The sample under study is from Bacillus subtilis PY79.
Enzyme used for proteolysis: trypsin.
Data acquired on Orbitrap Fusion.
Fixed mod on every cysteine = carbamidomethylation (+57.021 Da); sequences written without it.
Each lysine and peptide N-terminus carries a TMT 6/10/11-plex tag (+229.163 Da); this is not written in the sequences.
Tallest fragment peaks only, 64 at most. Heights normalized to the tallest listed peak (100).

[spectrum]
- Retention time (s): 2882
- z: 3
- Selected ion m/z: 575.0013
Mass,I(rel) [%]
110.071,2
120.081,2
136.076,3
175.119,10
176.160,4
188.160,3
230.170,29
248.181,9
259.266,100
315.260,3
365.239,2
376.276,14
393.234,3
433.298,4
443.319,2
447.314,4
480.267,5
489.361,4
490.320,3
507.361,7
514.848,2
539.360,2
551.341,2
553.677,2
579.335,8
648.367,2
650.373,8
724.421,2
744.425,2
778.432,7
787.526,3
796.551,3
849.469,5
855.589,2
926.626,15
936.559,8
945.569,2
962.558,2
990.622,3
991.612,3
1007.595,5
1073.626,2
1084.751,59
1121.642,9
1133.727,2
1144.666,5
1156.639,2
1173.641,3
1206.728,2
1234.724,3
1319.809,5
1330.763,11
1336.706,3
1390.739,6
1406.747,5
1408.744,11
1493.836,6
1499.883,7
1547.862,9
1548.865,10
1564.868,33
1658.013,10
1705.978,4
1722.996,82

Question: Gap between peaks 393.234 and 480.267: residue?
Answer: Between the peaks lies a gap of 87.033, matching serine (S), for which the residue mass is 87.032.

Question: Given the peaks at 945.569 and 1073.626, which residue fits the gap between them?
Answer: A difference of 128.057 is observed; it matches glutamine (Q), residue mass 128.059.

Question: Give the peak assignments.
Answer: immonium Y 136.076; y(1) 175.119; whole tag 230.170; a(1) 365.239; b(1) 393.234; b(2) 480.267; a(3) 551.341; b(3) 579.335; b(4) 650.373; y(4)-NH3 744.425; b(5) 778.432; b(6) 849.469; y(6) 945.569; b(7) 962.558; y(7) 1073.626; y(8) 1144.666; b(8) 1319.809; y(10) 1330.763; prec 1722.996

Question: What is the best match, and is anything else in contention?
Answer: YSVAQALKNDR
ID confidence: 99%
Could also be: none found

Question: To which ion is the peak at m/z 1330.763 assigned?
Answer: Peak at m/z 1330.763, assigned y(10): the last 10 residues (SVAQALKNDR), charge 1+.

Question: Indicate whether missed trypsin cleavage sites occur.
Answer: Count: 1. Location: after K8.

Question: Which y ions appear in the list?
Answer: y1, y6, y7, y8 and y10.

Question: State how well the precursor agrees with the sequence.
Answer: The expected m/z is 575.0016, making the error -0.5 ppm.